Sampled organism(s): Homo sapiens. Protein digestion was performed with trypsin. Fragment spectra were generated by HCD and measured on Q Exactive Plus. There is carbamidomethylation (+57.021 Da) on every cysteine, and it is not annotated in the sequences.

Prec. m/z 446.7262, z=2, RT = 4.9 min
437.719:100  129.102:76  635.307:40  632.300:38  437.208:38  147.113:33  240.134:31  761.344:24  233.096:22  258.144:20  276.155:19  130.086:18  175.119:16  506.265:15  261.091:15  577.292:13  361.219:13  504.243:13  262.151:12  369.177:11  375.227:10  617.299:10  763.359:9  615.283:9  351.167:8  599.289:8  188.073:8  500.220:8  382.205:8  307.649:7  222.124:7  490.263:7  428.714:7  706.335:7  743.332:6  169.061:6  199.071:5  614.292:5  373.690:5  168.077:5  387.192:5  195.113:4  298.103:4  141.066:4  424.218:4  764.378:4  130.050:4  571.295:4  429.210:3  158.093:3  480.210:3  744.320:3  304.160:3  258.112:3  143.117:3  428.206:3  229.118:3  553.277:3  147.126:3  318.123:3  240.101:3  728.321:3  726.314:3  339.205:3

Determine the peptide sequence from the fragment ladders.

Neutral mass 891.438 Da (precursor m/z 446.7262, 2+).

y-ion series, C-terminus onward, starting at 19.018 (water plus a proton):
y1 147.113: +128.095 = K
y2 276.155: +129.042 = E
y3 375.227: +99.072 = V
y4 506.265: +131.038 = M
y5 635.307: +129.042 = E
From the final y ion to the whole peptide (MH+): 257.14 = a gap that may be E + K, or R + T (this step gives no order)

From the N-terminus, the b series, with one proton (1.007) as its origin:
b2 258.144: +257.137 = a gap that may be E + K, or R + T (this step gives no order)
b3 387.192: +129.048 = E
b5 617.299: +230.107 = a gap that may be E + T, or M + V (this step gives no order)
Going from the last b ion to the whole peptide (MH+ minus water): 257.14 = a gap that may be A + W, or E + K, or R + T (this step gives no order)

Sequence with mass gaps: {257.137}EMVEK.

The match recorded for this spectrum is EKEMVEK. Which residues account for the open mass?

257.137 = EK (calculated 257.138)
Whole peptide: calculated 891.437 Da, measured 891.438.

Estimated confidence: 0.99
Peak labels: y(1) = 147.11; y(2) = 276.16; y(3) = 375.23; y(4) = 506.27; y(5) = 635.31; y(6) 2+ = 382.21; b(2) = 258.14; b(3) = 387.19; b(5) = 617.30; y(1)-H2O = 129.10; y(1)-NH3 = 130.09; y(6)-NH3 2+ = 373.69; b(2)-H2O = 240.13; b(3)-H2O = 369.18; b(4)-H2O = 500.22; b(5)-H2O = 599.29; b(6)-H2O = 728.32; prec-H2O 2+ = 437.72; internal-VE = 229.12; internal-EM-CO = 233.10; internal-EM = 261.09